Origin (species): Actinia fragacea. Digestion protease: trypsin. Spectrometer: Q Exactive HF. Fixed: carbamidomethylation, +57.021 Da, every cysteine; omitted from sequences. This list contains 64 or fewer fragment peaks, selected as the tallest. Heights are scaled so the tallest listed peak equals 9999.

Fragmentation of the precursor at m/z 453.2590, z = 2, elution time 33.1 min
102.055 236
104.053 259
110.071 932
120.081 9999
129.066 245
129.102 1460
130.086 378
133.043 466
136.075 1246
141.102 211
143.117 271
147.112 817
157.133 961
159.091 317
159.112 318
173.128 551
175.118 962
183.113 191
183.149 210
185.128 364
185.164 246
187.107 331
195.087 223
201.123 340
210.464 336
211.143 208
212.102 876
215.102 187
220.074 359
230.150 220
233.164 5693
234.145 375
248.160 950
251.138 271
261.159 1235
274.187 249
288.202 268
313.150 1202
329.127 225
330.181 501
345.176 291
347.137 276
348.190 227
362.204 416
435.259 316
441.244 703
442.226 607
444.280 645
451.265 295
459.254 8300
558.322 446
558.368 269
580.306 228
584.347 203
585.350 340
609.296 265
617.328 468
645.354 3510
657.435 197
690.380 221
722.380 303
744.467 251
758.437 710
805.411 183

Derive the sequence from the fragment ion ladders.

The neutral mass of the precursor (m/z 453.2590, 2+) is 904.503 Da.

y series from the C-terminal end, starting value H2O + H+ (19.018):
y1 147.112: +128.094 = K
y2 248.160: +101.048 = T
y3 362.204: +114.044 = N
y4 459.254: +97.050 = P
y5 558.322: +99.068 = V
y6 645.354: +87.032 = S
y7 758.437: +113.083 = L/I
How far from the last y ion to MH+? 147.07 = F

With a proton (1.007) as the starting point, the b ladder from the N-terminus reads:
b2 261.159: +260.152 = possibly F + L/I
b3 348.190: +87.031 = S

The peptide that matches is FLSVPNTK, with a calculated mass of 904.502 Da. The steps do not tell L from I, so the letters chosen there are not shown by the ladders.

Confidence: secure
Peak annotations: 147.112: y1, 248.160: y2, 362.204: y3, 459.254: y4, 558.322: y5, 645.354: y6, 758.437: y7, 261.159: b2, 348.190: b3, 129.102: y1-H2O, 130.086: y1-NH3, 230.150: y2-H2O, 345.176: y3-NH3, 441.244: y4-H2O, 442.226: y4-NH3, 330.181: b3-H2O, 233.164: a2, 159.112: int(SV-CO), 173.128: int(LS-CO), 183.113: int(LS-H2O), 187.107: int(SV), 201.123: int(LS), 212.102: int(PN), 313.150: int(PNT), 120.081: F immonium